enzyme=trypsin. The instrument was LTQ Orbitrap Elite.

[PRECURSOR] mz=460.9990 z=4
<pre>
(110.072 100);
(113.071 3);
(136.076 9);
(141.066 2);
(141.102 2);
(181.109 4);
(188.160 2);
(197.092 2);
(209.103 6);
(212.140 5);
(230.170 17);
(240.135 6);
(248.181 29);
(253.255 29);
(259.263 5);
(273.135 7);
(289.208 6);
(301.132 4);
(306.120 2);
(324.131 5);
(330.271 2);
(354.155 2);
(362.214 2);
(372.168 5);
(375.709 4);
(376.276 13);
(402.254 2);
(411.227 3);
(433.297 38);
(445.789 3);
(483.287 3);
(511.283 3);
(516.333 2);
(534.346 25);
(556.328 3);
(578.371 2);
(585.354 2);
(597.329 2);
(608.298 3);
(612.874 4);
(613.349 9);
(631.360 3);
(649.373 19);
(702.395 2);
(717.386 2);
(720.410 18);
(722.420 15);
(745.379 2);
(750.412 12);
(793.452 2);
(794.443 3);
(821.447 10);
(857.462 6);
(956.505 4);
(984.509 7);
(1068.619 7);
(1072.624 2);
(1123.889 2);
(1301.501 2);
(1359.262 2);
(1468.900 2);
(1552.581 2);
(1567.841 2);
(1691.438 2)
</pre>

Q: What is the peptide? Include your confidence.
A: VRVNSGHAYHADTGK(tmt) (confidence 99%)

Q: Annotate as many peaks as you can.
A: 110.072: H immonium, 136.076: Y immonium, 181.109: int(HA-CO), 209.103: int(HA), 230.170: cleaved tag, 273.135: int(YH-CO), 301.132: int(YH), 324.131: int(HAD), 372.168: int(HAY), 375.709: b7++, 376.276: y1, 411.227: b8++, 433.297: y2, 516.333: y3-H2O, 534.346: y3, 556.328: b5, 585.354: a6, 613.349: b6, 631.360: y4-H2O, 649.373: y4, 702.395: y5-H2O, 720.410: y5, 750.412: b7, 793.452: a8, 821.447: b8, 857.462: y6, 984.509: b9